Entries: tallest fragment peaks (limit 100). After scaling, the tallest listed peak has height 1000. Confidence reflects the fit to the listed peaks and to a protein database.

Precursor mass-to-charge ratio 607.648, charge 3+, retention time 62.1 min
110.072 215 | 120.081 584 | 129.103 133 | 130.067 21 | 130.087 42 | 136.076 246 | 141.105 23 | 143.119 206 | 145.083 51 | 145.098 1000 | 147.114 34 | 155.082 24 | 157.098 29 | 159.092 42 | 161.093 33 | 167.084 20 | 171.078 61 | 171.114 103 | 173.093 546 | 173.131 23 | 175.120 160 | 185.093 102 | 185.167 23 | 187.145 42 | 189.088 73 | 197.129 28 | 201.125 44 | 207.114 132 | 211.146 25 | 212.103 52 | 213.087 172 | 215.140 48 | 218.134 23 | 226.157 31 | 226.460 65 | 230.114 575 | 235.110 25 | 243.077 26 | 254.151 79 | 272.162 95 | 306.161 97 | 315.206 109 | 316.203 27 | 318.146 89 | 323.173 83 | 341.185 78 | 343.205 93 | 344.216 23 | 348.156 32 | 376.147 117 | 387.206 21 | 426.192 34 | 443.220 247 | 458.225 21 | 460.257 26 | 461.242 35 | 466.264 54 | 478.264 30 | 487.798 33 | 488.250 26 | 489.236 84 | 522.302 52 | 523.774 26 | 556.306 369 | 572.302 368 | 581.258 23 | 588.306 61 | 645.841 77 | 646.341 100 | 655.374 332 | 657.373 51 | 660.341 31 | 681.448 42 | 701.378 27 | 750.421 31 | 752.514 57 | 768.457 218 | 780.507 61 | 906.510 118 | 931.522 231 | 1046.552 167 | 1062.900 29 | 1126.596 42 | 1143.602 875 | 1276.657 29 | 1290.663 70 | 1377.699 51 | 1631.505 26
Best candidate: TAGLTSFPDYLVLHMR, near certain
Calculated monoisotopic mass: 1819.9291 Da
Bonds covered: 13 of 15
Neutral mass: 1819.922 Da
Residues the ladder does not order: T1-A2, L4-T5
Fragment annotation:
y1 175.120
y2 306.161
y3 443.220
y4 556.306
y5 655.374
y6 768.457
y7 931.522
y7++ 466.264
y8 1046.552
y8++ 523.774
y9 1143.602
y9++ 572.302
y10 1290.663
y10++ 645.841
y11 1377.699
b2 173.093
b3 230.114
y3-NH3 426.192
b2-H2O 155.082
b3-H2O 212.103
b7-H2O 660.341
a2 145.098
int. GL-CO 143.119
int. TS-CO 161.093
int. TS-H2O 171.078
int. GL 171.114
int. PD-CO 185.093
int. LT-CO 187.145
int. TS 189.088
int. LT-H2O 197.129
int. SF-CO 207.114
int. PD 213.087
int. LT 215.140
int. SF 235.110
int. GLT-H2O 254.151
int. GLT 272.162
int. PDYL 489.236
int. PDYLV 588.306
immonium H 110.072
immonium F 120.081
immonium Y 136.076
y10++ iso1 646.341

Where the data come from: The proteins had been digested by trypsin. Peptides were fragmented with HCD.